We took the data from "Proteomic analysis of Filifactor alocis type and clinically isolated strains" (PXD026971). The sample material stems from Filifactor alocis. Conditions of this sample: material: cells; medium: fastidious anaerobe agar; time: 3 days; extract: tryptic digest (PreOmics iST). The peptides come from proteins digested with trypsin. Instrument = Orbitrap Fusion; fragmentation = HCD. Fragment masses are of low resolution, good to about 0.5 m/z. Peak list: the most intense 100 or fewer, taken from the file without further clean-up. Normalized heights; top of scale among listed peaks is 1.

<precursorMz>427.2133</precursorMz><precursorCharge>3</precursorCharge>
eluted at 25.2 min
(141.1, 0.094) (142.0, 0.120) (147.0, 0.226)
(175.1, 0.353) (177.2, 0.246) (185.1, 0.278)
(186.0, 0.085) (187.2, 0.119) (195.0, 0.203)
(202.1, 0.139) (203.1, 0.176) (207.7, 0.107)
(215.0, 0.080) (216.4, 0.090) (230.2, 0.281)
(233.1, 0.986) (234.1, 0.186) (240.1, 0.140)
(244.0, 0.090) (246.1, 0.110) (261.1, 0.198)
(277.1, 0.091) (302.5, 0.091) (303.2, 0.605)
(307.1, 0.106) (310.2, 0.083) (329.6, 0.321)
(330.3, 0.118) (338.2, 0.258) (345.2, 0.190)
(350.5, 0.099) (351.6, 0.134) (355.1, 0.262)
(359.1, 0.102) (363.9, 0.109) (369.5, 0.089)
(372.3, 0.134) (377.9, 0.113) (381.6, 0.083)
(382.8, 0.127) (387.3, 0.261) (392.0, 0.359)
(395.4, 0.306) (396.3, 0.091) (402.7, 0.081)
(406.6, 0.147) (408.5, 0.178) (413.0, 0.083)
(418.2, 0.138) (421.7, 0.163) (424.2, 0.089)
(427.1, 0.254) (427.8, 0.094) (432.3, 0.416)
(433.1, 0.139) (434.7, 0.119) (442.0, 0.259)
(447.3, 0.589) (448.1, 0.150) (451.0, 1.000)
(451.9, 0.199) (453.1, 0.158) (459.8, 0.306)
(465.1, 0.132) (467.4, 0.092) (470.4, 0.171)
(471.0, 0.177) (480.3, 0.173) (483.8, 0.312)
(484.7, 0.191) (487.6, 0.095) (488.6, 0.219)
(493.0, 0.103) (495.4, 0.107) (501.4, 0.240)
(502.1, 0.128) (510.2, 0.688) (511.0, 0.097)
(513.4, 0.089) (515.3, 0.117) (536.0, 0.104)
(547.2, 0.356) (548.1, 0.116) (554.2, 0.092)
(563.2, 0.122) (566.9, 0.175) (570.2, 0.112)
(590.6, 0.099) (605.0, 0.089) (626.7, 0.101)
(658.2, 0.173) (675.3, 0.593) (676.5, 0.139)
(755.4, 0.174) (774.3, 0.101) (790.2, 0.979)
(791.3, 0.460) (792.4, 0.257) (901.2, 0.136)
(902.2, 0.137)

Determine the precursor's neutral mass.
In daltons, 1278.618, from (m/z − 1.00728) × 3.

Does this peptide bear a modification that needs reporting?
No, none to report.

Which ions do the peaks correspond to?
{"175.1": "y1", "303.2": "y2", "432.3": "y3", "547.2": "y4", "675.3": "y5", "338.2": "y5^2", "790.2": "y6", "395.4": "y6^2", "459.8": "y7^2", "510.2": "y8^2", "566.9": "y9^2", "261.1": "b2", "233.1": "a2", "433.1": "y3 isotope", "548.1": "y4 isotope", "676.5": "y5 isotope", "791.3": "y6 isotope"}

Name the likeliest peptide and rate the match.
FLTQDQDEKR (confident)